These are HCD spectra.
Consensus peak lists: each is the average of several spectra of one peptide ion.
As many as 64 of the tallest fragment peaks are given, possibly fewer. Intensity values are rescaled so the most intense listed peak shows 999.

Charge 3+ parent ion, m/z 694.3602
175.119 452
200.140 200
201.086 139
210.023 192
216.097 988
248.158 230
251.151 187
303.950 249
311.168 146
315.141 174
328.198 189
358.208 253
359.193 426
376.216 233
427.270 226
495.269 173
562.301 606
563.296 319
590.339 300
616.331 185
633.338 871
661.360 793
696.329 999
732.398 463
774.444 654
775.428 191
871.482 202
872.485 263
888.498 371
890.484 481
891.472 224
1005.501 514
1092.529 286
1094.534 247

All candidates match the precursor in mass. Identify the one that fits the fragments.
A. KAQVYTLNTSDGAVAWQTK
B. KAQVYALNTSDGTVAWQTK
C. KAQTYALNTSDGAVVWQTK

Answer B: KAQVYALNTSDGTVAWQTK. Match counts for b and y ions: 9 for A, 16 for B and 8 for C.

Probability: 99%
Annotated peaks: 248.16 [y2] | 376.22 [y3] | 562.30 [y4] | 633.34 [y5] | 732.40 [y6] | 890.48 [y8] | 1005.50 [y9] | 1092.53 [y10] | 200.14 [b2] | 328.20 [b3] | 427.27 [b4] | 590.34 [b5] | 661.36 [b6] | 774.44 [b7] | 888.50 [b8] | 495.27 [b9^2+] | 358.21 [y3-H2O] | 359.19 [y3-NH3] | 616.33 [y5-NH3] | 872.49 [y8-H2O] | 311.17 [b3-NH3] | 871.48 [b8-NH3] | 216.10 [int NT] | 315.14 [int WQ] | 563.30 [y4 M+1]